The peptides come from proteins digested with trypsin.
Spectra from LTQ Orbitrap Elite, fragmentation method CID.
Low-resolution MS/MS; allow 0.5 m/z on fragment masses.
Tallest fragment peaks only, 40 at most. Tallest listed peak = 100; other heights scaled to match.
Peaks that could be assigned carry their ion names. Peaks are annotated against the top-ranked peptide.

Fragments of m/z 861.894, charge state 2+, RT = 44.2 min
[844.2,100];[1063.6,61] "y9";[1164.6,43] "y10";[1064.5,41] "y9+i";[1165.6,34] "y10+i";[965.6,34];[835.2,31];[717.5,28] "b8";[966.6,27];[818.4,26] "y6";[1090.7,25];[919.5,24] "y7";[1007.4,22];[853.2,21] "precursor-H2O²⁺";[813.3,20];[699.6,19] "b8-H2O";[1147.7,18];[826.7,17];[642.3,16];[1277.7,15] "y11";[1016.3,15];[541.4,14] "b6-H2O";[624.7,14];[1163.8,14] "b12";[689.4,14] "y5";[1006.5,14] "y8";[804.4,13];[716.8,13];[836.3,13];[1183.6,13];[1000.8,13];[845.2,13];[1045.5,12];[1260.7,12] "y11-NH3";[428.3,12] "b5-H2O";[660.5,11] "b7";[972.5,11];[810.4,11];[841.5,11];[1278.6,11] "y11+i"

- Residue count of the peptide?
  16 amino acid residues.

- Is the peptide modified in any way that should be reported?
  Nope.

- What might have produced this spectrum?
  SSVTALTGSTEEEQFH
Confidence in the match: 0.99

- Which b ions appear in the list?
  b7, b8 and b12.

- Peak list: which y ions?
  y5, y6, y7, y8, y9, y10 and y11.

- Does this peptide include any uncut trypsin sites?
  Count: 0.

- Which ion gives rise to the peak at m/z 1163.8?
  The m/z 1163.8 peak is b12, meaning the first 12 residues (SSVTALTGSTEE), charge 1+.